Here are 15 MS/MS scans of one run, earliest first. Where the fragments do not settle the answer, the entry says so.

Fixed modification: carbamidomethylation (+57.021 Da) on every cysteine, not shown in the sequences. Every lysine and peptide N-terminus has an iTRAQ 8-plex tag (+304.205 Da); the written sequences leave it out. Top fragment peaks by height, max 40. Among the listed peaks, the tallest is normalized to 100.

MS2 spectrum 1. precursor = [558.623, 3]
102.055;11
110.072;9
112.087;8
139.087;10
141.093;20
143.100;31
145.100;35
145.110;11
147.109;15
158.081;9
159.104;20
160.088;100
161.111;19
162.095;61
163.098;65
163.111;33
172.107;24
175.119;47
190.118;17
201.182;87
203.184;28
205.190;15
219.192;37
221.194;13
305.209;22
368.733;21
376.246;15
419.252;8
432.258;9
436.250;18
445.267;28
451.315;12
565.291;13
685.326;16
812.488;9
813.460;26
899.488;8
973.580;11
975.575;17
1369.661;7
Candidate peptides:
1) MEEEDKER: strong
Protein's organism: Homo sapiens; Order not shown by the fragments: E3-D5, K6-E7
Interpreted peaks:
102.055;11 (immonium E)
110.072;9 (n/a)
112.087;8 (immonium R-NH3)
139.087;10 (n/a)
141.093;20 (n/a)
143.100;31 (n/a)
145.100;35 (n/a)
145.110;11 (n/a)
147.109;15 (n/a)
158.081;9 (n/a)
159.104;20 (n/a)
160.088;100 (n/a)
161.111;19 (n/a)
162.095;61 (n/a)
163.098;65 (n/a)
163.111;33 (n/a)
172.107;24 (n/a)
175.119;47 (y1)
190.118;17 (n/a)
201.182;87 (n/a)
203.184;28 (n/a)
205.190;15 (n/a)
219.192;37 (n/a)
221.194;13 (n/a)
305.209;22 (n/a)
368.733;21 (y3²⁺)
376.246;15 (n/a)
419.252;8 (n/a)
432.258;9 (n/a)
436.250;18 (b1)
445.267;28 (n/a)
451.315;12 (n/a)
565.291;13 (b2)
685.326;16 (n/a)
812.488;9 (n/a)
813.460;26 (n/a)
899.488;8 (n/a)
973.580;11 (n/a)
975.575;17 (n/a)
1369.661;7 (n/a)

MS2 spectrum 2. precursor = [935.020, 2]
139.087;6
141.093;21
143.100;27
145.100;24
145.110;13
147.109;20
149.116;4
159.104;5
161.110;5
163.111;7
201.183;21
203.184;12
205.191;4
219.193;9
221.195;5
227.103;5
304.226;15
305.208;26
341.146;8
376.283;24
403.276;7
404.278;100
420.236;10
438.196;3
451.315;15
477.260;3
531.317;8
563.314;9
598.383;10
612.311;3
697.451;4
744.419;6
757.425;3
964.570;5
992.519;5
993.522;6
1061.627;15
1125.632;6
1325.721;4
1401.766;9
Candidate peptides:
1) VPENPPSM[Oxidation]VFK: very strong
Protein's organism: Homo sapiens; Order not shown by the fragments: P2-N4, P5-M8
Interpreted peaks:
139.087;6 (n/a)
141.093;21 (n/a)
143.100;27 (n/a)
145.100;24 (n/a)
145.110;13 (n/a)
147.109;20 (n/a)
149.116;4 (n/a)
159.104;5 (n/a)
161.110;5 (n/a)
163.111;7 (n/a)
201.183;21 (n/a)
203.184;12 (n/a)
205.191;4 (n/a)
219.193;9 (n/a)
221.195;5 (n/a)
227.103;5 (n/a)
304.226;15 (n/a)
305.208;26 (whole tag)
341.146;8 (internal PEN)
376.283;24 (a1)
403.276;7 (n/a)
404.278;100 (b1)
420.236;10 (n/a)
438.196;3 (internal PENP)
451.315;15 (y1)
477.260;3 (n/a)
531.317;8 (y7-CH4SO²⁺)
563.314;9 (y7²⁺)
598.383;10 (y2)
612.311;3 (n/a)
697.451;4 (y3)
744.419;6 (b4)
757.425;3 (n/a)
964.570;5 (y6-CH4SO)
992.519;5 (n/a)
993.522;6 (n/a)
1061.627;15 (y7-CH4SO)
1125.632;6 (n/a)
1325.721;4 (n/a)
1401.766;9 (y10-CH4SO)

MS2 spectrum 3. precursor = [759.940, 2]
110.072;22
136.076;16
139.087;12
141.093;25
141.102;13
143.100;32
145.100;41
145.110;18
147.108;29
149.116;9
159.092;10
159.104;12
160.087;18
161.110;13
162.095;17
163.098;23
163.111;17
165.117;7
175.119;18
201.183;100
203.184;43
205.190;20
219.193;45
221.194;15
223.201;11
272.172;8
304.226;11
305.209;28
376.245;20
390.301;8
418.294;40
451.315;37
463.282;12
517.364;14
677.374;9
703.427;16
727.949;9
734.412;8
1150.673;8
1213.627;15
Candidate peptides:
1) LVADFM[Oxidation]AK: strong
Order not shown by the fragments: A3-D4, F5-A7
Interpreted peaks:
110.072;22 (n/a)
136.076;16 (n/a)
139.087;12 (n/a)
141.093;25 (n/a)
141.102;13 (n/a)
143.100;32 (n/a)
145.100;41 (n/a)
145.110;18 (n/a)
147.108;29 (n/a)
149.116;9 (n/a)
159.092;10 (n/a)
159.104;12 (n/a)
160.087;18 (n/a)
161.110;13 (n/a)
162.095;17 (n/a)
163.098;23 (n/a)
163.111;17 (n/a)
165.117;7 (n/a)
175.119;18 (n/a)
201.183;100 (n/a)
203.184;43 (n/a)
205.190;20 (n/a)
219.193;45 (n/a)
221.194;15 (n/a)
223.201;11 (n/a)
272.172;8 (n/a)
304.226;11 (n/a)
305.209;28 (n/a)
376.245;20 (n/a)
390.301;8 (a1)
418.294;40 (b1)
451.315;37 (y1)
463.282;12 (n/a)
517.364;14 (b2)
677.374;9 (n/a)
703.427;16 (b4)
727.949;9 (prec-CH4SO²⁺)
734.412;8 (n/a)
1150.673;8 (n/a)
1213.627;15 (n/a)

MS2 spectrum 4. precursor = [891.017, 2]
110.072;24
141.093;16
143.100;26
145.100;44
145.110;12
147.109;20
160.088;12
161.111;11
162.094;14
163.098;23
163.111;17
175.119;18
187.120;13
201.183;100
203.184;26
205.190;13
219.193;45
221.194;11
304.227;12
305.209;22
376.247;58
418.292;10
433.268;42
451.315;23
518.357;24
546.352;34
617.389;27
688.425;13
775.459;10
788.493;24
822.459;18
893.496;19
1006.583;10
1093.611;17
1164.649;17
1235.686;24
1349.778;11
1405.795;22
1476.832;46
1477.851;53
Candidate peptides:
1) AGLAASLAGPHSIVGR: very strong
Protein's organism: Homo sapiens; Order not shown by the fragments: G9-G15
Interpreted peaks:
110.072;24 (immonium H)
141.093;16 (n/a)
143.100;26 (n/a)
145.100;44 (n/a)
145.110;12 (n/a)
147.109;20 (n/a)
160.088;12 (n/a)
161.111;11 (n/a)
162.094;14 (n/a)
163.098;23 (n/a)
163.111;17 (n/a)
175.119;18 (y1)
187.120;13 (n/a)
201.183;100 (n/a)
203.184;26 (n/a)
205.190;13 (n/a)
219.193;45 (n/a)
221.194;11 (n/a)
304.227;12 (n/a)
305.209;22 (n/a)
376.247;58 (b1)
418.292;10 (n/a)
433.268;42 (b2)
451.315;23 (n/a)
518.357;24 (a3)
546.352;34 (b3)
617.389;27 (b4)
688.425;13 (b5)
775.459;10 (b6)
788.493;24 (n/a)
822.459;18 (y8)
893.496;19 (y9)
1006.583;10 (y10)
1093.611;17 (y11)
1164.649;17 (y12)
1235.686;24 (y13)
1349.778;11 (n/a)
1405.795;22 (y15)
1476.832;46 (n/a)
1477.851;53 (n/a)

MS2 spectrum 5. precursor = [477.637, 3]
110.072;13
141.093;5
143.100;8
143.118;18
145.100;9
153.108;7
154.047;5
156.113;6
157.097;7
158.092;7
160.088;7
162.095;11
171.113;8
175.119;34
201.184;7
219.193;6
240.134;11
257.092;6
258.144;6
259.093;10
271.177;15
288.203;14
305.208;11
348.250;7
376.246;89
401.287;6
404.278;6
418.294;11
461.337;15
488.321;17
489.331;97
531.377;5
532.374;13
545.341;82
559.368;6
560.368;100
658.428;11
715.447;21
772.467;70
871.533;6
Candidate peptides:
1) ALAVGGLGSIIR: very strong
Protein's organism: Homo sapiens; Order not shown by the fragments: none
Interpreted peaks:
110.072;13 (n/a)
141.093;5 (n/a)
143.100;8 (n/a)
143.118;18 (internal AV-CO)
145.100;9 (n/a)
153.108;7 (n/a)
154.047;5 (n/a)
156.113;6 (n/a)
157.097;7 (internal VG)
158.092;7 (y1-NH3)
160.088;7 (n/a)
162.095;11 (n/a)
171.113;8 (internal AV)
175.119;34 (y1)
201.184;7 (n/a)
219.193;6 (n/a)
240.134;11 (internal LGS-H2O)
257.092;6 (n/a)
258.144;6 (internal LGS)
259.093;10 (n/a)
271.177;15 (y2-NH3)
288.203;14 (y2)
305.208;11 (n/a)
348.250;7 (a1)
376.246;89 (b1)
401.287;6 (y3)
404.278;6 (n/a)
418.294;11 (n/a)
461.337;15 (a2)
488.321;17 (y4)
489.331;97 (b2)
531.377;5 (n/a)
532.374;13 (a3)
545.341;82 (y5)
559.368;6 (n/a)
560.368;100 (b3)
658.428;11 (y6)
715.447;21 (y7)
772.467;70 (y8)
871.533;6 (y9)

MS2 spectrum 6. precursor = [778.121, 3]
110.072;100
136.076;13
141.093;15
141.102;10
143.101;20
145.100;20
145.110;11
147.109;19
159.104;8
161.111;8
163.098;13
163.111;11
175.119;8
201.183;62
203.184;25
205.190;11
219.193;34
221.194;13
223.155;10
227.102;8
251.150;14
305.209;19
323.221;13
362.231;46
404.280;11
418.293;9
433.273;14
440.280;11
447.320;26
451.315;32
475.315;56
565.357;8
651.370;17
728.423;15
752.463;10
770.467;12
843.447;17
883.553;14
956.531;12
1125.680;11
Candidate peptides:
1) GLPPTLLELHLDYNK at M+1: strong
Order not shown by the fragments: P3-T5, L7-E8, L9-H10
Interpreted peaks:
110.072;100 (immonium H)
136.076;13 (immonium Y)
141.093;15 (n/a)
141.102;10 (n/a)
143.101;20 (n/a)
145.100;20 (n/a)
145.110;11 (n/a)
147.109;19 (n/a)
159.104;8 (n/a)
161.111;8 (n/a)
163.098;13 (n/a)
163.111;11 (n/a)
175.119;8 (n/a)
201.183;62 (n/a)
203.184;25 (n/a)
205.190;11 (n/a)
219.193;34 (n/a)
221.194;13 (n/a)
223.155;10 (internal LH-CO)
227.102;8 (n/a)
251.150;14 (internal LH)
305.209;19 (whole tag)
323.221;13 (n/a)
362.231;46 (b1)
404.280;11 (n/a)
418.293;9 (n/a)
433.273;14 (n/a)
440.280;11 (n/a)
447.320;26 (a2)
451.315;32 (y1)
475.315;56 (b2)
565.357;8 (y2)
651.370;17 (internal PPTLLE)
728.423;15 (y3)
752.463;10 (b5-H2O)
770.467;12 (b5)
843.447;17 (y4)
883.553;14 (b6)
956.531;12 (y5)
1125.680;11 (b8)

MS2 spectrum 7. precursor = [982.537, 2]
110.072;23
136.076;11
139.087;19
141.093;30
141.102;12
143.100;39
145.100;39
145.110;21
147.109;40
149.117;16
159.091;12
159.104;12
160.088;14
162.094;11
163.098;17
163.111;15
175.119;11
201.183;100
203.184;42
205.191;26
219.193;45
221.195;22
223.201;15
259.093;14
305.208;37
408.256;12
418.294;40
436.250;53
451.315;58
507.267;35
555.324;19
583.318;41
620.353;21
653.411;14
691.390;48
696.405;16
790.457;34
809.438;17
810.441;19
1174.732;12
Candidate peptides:
1) MFIGGLSWDTTK: very strong
Protein's organism: Homo sapiens; Order not shown by the fragments: L6-D9
Interpreted peaks:
110.072;23 (n/a)
136.076;11 (n/a)
139.087;19 (n/a)
141.093;30 (n/a)
141.102;12 (n/a)
143.100;39 (n/a)
145.100;39 (n/a)
145.110;21 (n/a)
147.109;40 (n/a)
149.117;16 (n/a)
159.091;12 (immonium W)
159.104;12 (n/a)
160.088;14 (n/a)
162.094;11 (n/a)
163.098;17 (n/a)
163.111;15 (n/a)
175.119;11 (n/a)
201.183;100 (n/a)
203.184;42 (n/a)
205.191;26 (n/a)
219.193;45 (n/a)
221.195;22 (n/a)
223.201;15 (n/a)
259.093;14 (n/a)
305.208;37 (whole tag)
408.256;12 (a1)
418.294;40 (n/a)
436.250;53 (b1)
451.315;58 (y1)
507.267;35 (n/a)
555.324;19 (a2)
583.318;41 (b2)
620.353;21 (n/a)
653.411;14 (y3)
691.390;48 (y10²⁺)
696.405;16 (b3)
790.457;34 (n/a)
809.438;17 (n/a)
810.441;19 (b5)
1174.732;12 (n/a)

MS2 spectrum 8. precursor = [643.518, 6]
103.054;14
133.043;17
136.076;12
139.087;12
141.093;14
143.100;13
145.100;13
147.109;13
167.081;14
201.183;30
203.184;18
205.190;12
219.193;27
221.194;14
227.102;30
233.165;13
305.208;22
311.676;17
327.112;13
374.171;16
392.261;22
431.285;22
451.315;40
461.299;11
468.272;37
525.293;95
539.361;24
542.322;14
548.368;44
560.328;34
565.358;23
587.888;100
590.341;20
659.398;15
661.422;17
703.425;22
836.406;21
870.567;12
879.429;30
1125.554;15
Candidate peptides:
1) YGPPCPSCPAPEFLGGPSVFLFPPKPK: strong
Protein's organism: Homo sapiens; Order not shown by the fragments: P3-C5, P6-L21, P24-K25
Interpreted peaks:
103.054;14 (n/a)
133.043;17 (immonium C(cam))
136.076;12 (immonium Y)
139.087;12 (n/a)
141.093;14 (n/a)
143.100;13 (n/a)
145.100;13 (n/a)
147.109;13 (n/a)
167.081;14 (n/a)
201.183;30 (n/a)
203.184;18 (n/a)
205.190;12 (n/a)
219.193;27 (n/a)
221.194;14 (n/a)
227.102;30 (internal PE)
233.165;13 (n/a)
305.208;22 (whole tag)
311.676;17 (n/a)
327.112;13 (n/a)
374.171;16 (internal PEF)
392.261;22 (y5³⁺)
431.285;22 (n/a)
451.315;40 (y1)
461.299;11 (n/a)
468.272;37 (b1)
525.293;95 (b2)
539.361;24 (y4²⁺)
542.322;14 (n/a)
548.368;44 (y2)
560.328;34 (n/a)
565.358;23 (n/a)
587.888;100 (y5²⁺)
590.341;20 (n/a)
659.398;15 (n/a)
661.422;17 (y6²⁺)
703.425;22 (n/a)
836.406;21 (n/a)
870.567;12 (n/a)
879.429;30 (b5)
1125.554;15 (n/a)

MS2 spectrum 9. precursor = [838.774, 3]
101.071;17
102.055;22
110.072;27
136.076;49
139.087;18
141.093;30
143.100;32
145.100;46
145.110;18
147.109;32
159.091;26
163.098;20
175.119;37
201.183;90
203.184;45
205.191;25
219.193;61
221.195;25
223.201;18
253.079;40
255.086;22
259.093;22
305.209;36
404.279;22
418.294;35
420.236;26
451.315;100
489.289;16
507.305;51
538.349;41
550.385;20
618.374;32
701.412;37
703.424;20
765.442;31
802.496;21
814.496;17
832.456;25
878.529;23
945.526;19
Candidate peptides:
1) TTPPMLDSDGSFFLYSK: strong
Order not shown by the fragments: T1-T2, D7-F13, L14-Y15
Interpreted peaks:
101.071;17 (n/a)
102.055;22 (n/a)
110.072;27 (n/a)
136.076;49 (immonium Y)
139.087;18 (n/a)
141.093;30 (n/a)
143.100;32 (n/a)
145.100;46 (n/a)
145.110;18 (n/a)
147.109;32 (n/a)
159.091;26 (n/a)
163.098;20 (n/a)
175.119;37 (n/a)
201.183;90 (n/a)
203.184;45 (n/a)
205.191;25 (n/a)
219.193;61 (n/a)
221.195;25 (n/a)
223.201;18 (n/a)
253.079;40 (n/a)
255.086;22 (n/a)
259.093;22 (n/a)
305.209;36 (n/a)
404.279;22 (n/a)
418.294;35 (n/a)
420.236;26 (n/a)
451.315;100 (y1)
489.289;16 (b2-H2O)
507.305;51 (b2)
538.349;41 (y2)
550.385;20 (n/a)
618.374;32 (n/a)
701.412;37 (b4)
703.424;20 (n/a)
765.442;31 (n/a)
802.496;21 (n/a)
814.496;17 (y4)
832.456;25 (b5)
878.529;23 (n/a)
945.526;19 (b6)

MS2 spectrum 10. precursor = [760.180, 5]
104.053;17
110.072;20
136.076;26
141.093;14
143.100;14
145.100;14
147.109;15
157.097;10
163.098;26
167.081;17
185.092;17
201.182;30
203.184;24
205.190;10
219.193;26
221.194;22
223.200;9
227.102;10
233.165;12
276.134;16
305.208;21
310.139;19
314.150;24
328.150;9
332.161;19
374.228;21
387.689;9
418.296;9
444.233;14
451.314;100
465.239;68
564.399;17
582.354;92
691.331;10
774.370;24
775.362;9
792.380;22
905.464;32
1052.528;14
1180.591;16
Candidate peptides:
1) CPETLFQPSFIGMESAGIHETTYNSIMK: strong
Order not shown by the fragments: P2-E3, P8-I26
Interpreted peaks:
104.053;17 (immonium M)
110.072;20 (immonium H)
136.076;26 (immonium Y)
141.093;14 (n/a)
143.100;14 (n/a)
145.100;14 (n/a)
147.109;15 (n/a)
157.097;10 (internal PS-CO)
163.098;26 (n/a)
167.081;17 (internal PS-H2O)
185.092;17 (internal PS)
201.182;30 (n/a)
203.184;24 (n/a)
205.190;10 (n/a)
219.193;26 (n/a)
221.194;22 (n/a)
223.200;9 (n/a)
227.102;10 (internal PE)
233.165;12 (n/a)
276.134;16 (internal FQ)
305.208;21 (whole tag)
310.139;19 (internal PET-H2O)
314.150;24 (internal SIM-H2O)
328.150;9 (internal PET)
332.161;19 (internal SIM)
374.228;21 (n/a)
387.689;9 (n/a)
418.296;9 (n/a)
444.233;14 (n/a)
451.314;100 (y1)
465.239;68 (b1)
564.399;17 (n/a)
582.354;92 (y2)
691.331;10 (b3)
774.370;24 (b4-H2O)
775.362;9 (n/a)
792.380;22 (b4)
905.464;32 (b5)
1052.528;14 (b6)
1180.591;16 (b7)

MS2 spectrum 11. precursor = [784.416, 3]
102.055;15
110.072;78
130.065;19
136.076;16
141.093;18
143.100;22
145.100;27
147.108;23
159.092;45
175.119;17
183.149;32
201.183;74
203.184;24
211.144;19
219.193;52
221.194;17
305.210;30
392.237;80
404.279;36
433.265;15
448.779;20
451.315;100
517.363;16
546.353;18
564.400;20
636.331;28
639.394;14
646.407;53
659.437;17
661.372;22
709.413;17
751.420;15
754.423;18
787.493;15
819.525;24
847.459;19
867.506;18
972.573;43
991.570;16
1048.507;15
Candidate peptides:
1) VIEHIMEDLDTNADK: very strong
Protein's organism: Homo sapiens; Order not shown by the fragments: M6-D8, L9-T11, N12-D14
Interpreted peaks:
102.055;15 (immonium E)
110.072;78 (immonium H)
130.065;19 (n/a)
136.076;16 (n/a)
141.093;18 (n/a)
143.100;22 (n/a)
145.100;27 (n/a)
147.108;23 (n/a)
159.092;45 (n/a)
175.119;17 (n/a)
183.149;32 (n/a)
201.183;74 (n/a)
203.184;24 (n/a)
211.144;19 (n/a)
219.193;52 (n/a)
221.194;17 (n/a)
305.210;30 (whole tag)
392.237;80 (b4²⁺)
404.279;36 (b1)
433.265;15 (n/a)
448.779;20 (b5²⁺)
451.315;100 (y1)
517.363;16 (b2)
546.353;18 (n/a)
564.400;20 (n/a)
636.331;28 (b8²⁺)
639.394;14 (n/a)
646.407;53 (b3)
659.437;17 (n/a)
661.372;22 (n/a)
709.413;17 (n/a)
751.420;15 (y4)
754.423;18 (n/a)
787.493;15 (n/a)
819.525;24 (n/a)
847.459;19 (n/a)
867.506;18 (n/a)
972.573;43 (n/a)
991.570;16 (n/a)
1048.507;15 (n/a)

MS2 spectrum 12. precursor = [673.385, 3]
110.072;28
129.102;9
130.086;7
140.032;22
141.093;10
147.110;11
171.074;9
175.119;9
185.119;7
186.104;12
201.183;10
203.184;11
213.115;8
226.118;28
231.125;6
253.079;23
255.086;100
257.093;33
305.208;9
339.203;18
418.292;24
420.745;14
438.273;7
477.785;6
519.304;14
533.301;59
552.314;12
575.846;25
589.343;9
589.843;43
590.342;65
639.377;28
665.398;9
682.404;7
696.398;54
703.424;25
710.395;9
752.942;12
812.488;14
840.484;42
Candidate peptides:
1) VDFSLAGALNAGFK: very weak
2) PYTLTGGRHGSVSLLR: very weak
More than one peptide fits the precursor and some of the fragments.
Interpreted peaks, assuming the first:
110.072;28 (n/a)
129.102;9 (n/a)
130.086;7 (n/a)
140.032;22 (n/a)
141.093;10 (n/a)
147.110;11 (n/a)
171.074;9 (n/a)
175.119;9 (n/a)
185.119;7 (n/a)
186.104;12 (n/a)
201.183;10 (n/a)
203.184;11 (n/a)
213.115;8 (n/a)
226.118;28 (n/a)
231.125;6 (n/a)
253.079;23 (n/a)
255.086;100 (n/a)
257.093;33 (n/a)
305.208;9 (n/a)
339.203;18 (n/a)
418.292;24 (n/a)
420.745;14 (y5²⁺)
438.273;7 (n/a)
477.785;6 (n/a)
519.304;14 (b2)
533.301;59 (n/a)
552.314;12 (n/a)
575.846;25 (n/a)
589.343;9 (n/a)
589.843;43 (n/a)
590.342;65 (n/a)
639.377;28 (n/a)
665.398;9 (n/a)
682.404;7 (n/a)
696.398;54 (n/a)
703.424;25 (n/a)
710.395;9 (n/a)
752.942;12 (n/a)
812.488;14 (n/a)
840.484;42 (y5)

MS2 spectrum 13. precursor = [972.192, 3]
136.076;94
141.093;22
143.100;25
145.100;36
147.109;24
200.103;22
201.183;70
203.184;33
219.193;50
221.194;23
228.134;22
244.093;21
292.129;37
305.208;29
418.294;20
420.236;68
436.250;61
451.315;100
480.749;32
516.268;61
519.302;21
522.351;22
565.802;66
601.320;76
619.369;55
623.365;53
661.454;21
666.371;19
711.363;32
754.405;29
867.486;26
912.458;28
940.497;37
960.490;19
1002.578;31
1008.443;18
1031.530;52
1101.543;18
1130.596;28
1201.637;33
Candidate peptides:
1) SINPDEAVAYGAAVQAAVLM[Oxidation]GDK: strong
Protein's organism: Homo sapiens; Order not shown by the fragments: S1-N3, P4-E6, Y10-M20, G21-D22
Interpreted peaks:
136.076;94 (immonium Y)
141.093;22 (n/a)
143.100;25 (n/a)
145.100;36 (n/a)
147.109;24 (n/a)
200.103;22 (internal GAA)
201.183;70 (n/a)
203.184;33 (n/a)
219.193;50 (n/a)
221.194;23 (n/a)
228.134;22 (n/a)
244.093;21 (n/a)
292.129;37 (internal AYG)
305.208;29 (n/a)
418.294;20 (n/a)
420.236;68 (n/a)
436.250;61 (n/a)
451.315;100 (y1)
480.749;32 (n/a)
516.268;61 (n/a)
519.302;21 (n/a)
522.351;22 (n/a)
565.802;66 (n/a)
601.320;76 (n/a)
619.369;55 (b3)
623.365;53 (y3)
661.454;21 (n/a)
666.371;19 (n/a)
711.363;32 (n/a)
754.405;29 (n/a)
867.486;26 (n/a)
912.458;28 (n/a)
940.497;37 (n/a)
960.490;19 (b6)
1002.578;31 (n/a)
1008.443;18 (n/a)
1031.530;52 (b7)
1101.543;18 (n/a)
1130.596;28 (b8)
1201.637;33 (b9)

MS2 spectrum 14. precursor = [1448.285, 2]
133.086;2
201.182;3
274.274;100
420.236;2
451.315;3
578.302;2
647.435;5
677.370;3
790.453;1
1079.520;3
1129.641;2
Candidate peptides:
1) DGTVLCELINALYPEGQAPVK: strong
Protein's organism: Homo sapiens; Order not shown by the fragments: G2-T3, C6-E7, L8-Y13, P14-A18, P19-V20
Interpreted peaks:
133.086;2 (n/a)
201.182;3 (n/a)
274.274;100 (n/a)
420.236;2 (b1)
451.315;3 (y1)
578.302;2 (b3)
647.435;5 (y3)
677.370;3 (b4)
790.453;1 (b5)
1079.520;3 (b7)
1129.641;2 (y8)

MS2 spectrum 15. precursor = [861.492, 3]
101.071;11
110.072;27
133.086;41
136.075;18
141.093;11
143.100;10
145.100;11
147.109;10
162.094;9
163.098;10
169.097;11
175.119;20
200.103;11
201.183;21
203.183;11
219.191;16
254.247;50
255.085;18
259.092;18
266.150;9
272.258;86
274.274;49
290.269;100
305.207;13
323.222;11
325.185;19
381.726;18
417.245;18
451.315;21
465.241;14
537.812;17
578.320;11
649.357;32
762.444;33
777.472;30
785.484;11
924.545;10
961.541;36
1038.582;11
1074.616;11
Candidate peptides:
1) CIALAQLLVEQNFPAIAIHR at M+1: strong
Order not shown by the fragments: A5-Q6, L8-Q11, P14-H19
Interpreted peaks:
101.071;11 (immonium Q)
110.072;27 (immonium H)
133.086;41 (n/a)
136.075;18 (n/a)
141.093;11 (n/a)
143.100;10 (n/a)
145.100;11 (n/a)
147.109;10 (n/a)
162.094;9 (n/a)
163.098;10 (n/a)
169.097;11 (n/a)
175.119;20 (y1)
200.103;11 (n/a)
201.183;21 (n/a)
203.183;11 (n/a)
219.191;16 (n/a)
254.247;50 (n/a)
255.085;18 (n/a)
259.092;18 (n/a)
266.150;9 (n/a)
272.258;86 (n/a)
274.274;49 (n/a)
290.269;100 (n/a)
305.207;13 (n/a)
323.222;11 (n/a)
325.185;19 (n/a)
381.726;18 (n/a)
417.245;18 (n/a)
451.315;21 (n/a)
465.241;14 (b1)
537.812;17 (n/a)
578.320;11 (b2)
649.357;32 (b3)
762.444;33 (b4)
777.472;30 (y7)
785.484;11 (n/a)
924.545;10 (y8)
961.541;36 (b6)
1038.582;11 (y9)
1074.616;11 (b7)

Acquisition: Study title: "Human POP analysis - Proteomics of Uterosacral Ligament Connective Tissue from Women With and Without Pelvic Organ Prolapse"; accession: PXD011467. The sample comes from Homo sapiens. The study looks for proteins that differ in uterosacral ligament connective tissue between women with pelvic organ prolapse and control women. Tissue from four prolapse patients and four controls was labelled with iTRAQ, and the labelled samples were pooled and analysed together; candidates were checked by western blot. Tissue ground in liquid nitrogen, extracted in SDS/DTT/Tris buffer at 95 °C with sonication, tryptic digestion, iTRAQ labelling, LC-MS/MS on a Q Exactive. Conditions of this sample: material: uterosacral ligament connective tissue. The proteins underwent trypsin digestion. Mass spectrometer: Q Exactive.